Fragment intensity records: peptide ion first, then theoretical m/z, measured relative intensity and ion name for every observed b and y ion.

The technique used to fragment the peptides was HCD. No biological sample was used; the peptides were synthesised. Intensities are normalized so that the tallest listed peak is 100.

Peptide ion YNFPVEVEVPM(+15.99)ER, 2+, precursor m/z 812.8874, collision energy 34
175.119 13 y1
278.114 100 b2
304.162 2 y2
425.182 10 b3
522.235 2 b4
548.250 40 y4
600.800 13 y10²⁺
647.318 23 y5
674.334 8 y11²⁺
750.346 2 b6
776.361 41 y6
849.414 3 b7
875.429 32 y7
978.457 1 b8
1004.472 49 y8
1103.540 26 y9
1200.593 70 y10
1347.661 5 y11

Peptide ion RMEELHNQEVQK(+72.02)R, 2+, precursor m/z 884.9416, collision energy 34
175.119 100 y1
375.235 25 y2
417.191 29 b3
519.743 28 b8²⁺
546.234 31 b4
584.264 40 b9²⁺
602.362 54 y4
633.798 24 b10²⁺
796.377 50 b6
797.886 23 b12²⁺
859.463 27 y6
973.506 43 y7
1110.565 38 y8
1167.521 29 b9
1223.649 46 y9
1594.764 30 b12
1612.775 34 y12

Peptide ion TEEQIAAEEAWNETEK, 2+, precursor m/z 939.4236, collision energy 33
147.113 14 y1
231.098 62 b2
276.155 4 y2
360.140 34 b3
377.203 20 y3
488.199 49 b4
506.246 14 y4
601.283 14 b5
620.289 42 y5
672.320 5 b6
806.368 34 y6
877.405 31 y7
1001.442 3 b9
1006.448 29 y8
1135.490 39 y9
1206.527 69 y10
1277.564 100 y11
1390.649 32 y12

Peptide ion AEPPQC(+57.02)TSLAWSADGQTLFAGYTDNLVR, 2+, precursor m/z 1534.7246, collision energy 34
175.119 54 y1
201.087 18 b2
274.187 15 y2
387.271 14 y3
501.314 100 y4
616.341 22 y5
717.389 20 y6
937.474 49 y8
984.445 19 b9
1008.511 48 y9
1055.483 17 b10
1155.579 48 y10
1369.711 20 y12
1434.685 16 y26²⁺
1554.791 62 y14
1669.818 15 y15
1740.855 18 y16
1827.887 30 y17

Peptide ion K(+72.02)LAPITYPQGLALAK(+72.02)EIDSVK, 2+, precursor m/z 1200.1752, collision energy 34
147.113 4 y1
246.181 2 y2
314.207 32 b2
333.213 8 y3
385.245 81 b3
448.240 9 y4
482.297 6 b4
561.324 10 y5
595.381 5 b5
663.377 1 b12²⁺
690.367 13 y6
696.429 3 b6
755.437 3 b14²⁺
770.933 13 y14²⁺
852.464 4 y15²⁺
859.492 5 b7
890.483 18 y7
961.520 25 y8
1008.057 2 y18²⁺
1074.604 16 y9
1084.604 1 b9
1145.641 23 y10
1258.725 5 y11
1315.747 21 y12
1325.746 2 b12
1443.805 5 y13
1540.858 100 y14
1703.921 13 y15
1804.969 11 y16
1918.053 2 y17